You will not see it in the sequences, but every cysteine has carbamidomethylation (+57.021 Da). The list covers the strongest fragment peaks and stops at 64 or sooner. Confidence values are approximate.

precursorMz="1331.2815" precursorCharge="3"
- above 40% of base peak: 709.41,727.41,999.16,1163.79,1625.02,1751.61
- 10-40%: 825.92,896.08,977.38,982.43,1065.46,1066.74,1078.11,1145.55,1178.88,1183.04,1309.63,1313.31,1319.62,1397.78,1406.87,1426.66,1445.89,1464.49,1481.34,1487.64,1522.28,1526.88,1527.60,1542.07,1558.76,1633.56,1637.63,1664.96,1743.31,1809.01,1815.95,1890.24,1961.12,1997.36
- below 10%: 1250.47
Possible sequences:
1. M(ox)TPQPGVPPEECGAAVAAESSTGTWTTVWTDGLTSLDR [good]
Elemental formula: C170H263N45O62S2 | Precursor error: -0.6 ppm | Cleavages seen: 9 of 37 | Measured neutral mass: 3990.823 Da
Matched peaks: 727.41 b7; 825.92 y14(2+); 977.38 y9; 999.16 y18(2+); 1145.55 y10-H2O; 1163.79 y10; 1464.49 y13; 1527.60 y29-NH3(2+) or y29-H2O(2+); 1558.76 b30(2+); 1633.56 y31(2+); 1637.63 b16; 1751.61 y15 or b34(2+); 1809.01 y16

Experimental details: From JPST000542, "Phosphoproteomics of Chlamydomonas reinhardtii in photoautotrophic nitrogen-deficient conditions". Recorded for this sample: organism: Chlamydomonas reinhardtii; material: cells; genotype: wild type; medium: photoautotrophic, nitrogen-deficient, air with 5% CO2. The digest was prepared with trypsin. Spectra were acquired on LTQ Orbitrap. MS2 resolution: low (0.5 m/z tolerance).